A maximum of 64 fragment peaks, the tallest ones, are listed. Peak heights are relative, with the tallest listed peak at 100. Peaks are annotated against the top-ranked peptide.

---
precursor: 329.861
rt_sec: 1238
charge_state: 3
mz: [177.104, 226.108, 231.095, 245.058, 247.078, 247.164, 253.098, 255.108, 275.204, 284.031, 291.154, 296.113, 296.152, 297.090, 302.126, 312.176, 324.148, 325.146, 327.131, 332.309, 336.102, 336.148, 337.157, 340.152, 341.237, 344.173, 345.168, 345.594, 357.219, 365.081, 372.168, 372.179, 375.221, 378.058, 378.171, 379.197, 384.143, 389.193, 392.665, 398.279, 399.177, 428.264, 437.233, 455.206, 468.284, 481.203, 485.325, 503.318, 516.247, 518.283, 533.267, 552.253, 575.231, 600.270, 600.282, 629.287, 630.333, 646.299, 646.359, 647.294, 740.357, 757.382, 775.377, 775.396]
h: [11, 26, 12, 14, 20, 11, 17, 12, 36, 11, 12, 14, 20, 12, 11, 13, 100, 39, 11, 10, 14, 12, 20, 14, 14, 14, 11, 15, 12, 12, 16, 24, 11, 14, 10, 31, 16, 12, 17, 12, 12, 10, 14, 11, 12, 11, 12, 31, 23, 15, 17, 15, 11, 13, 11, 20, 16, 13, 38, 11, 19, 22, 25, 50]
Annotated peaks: 275.204 y2, 503.318 y4, 372.168 b3, 600.282 b5, 344.173 a3
Matches:
1. HSFIDLKK | 0.90
Modifications: none; Elemental formula: C46H74N12O12; Matched intensity: 9%; Bond coverage: 4 of 7; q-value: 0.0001; Source protein: Protein FAM171B (FAM171B, Q6P995); Species: Homo sapiens

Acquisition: The sample derives from Homo sapiens. The sample: material: cerebral cortex; clinical group: Alzheimer disease; extract: sarkosyl-insoluble fraction. Proteins were digested with trypsin. Note that the instrument was timsTOF Pro.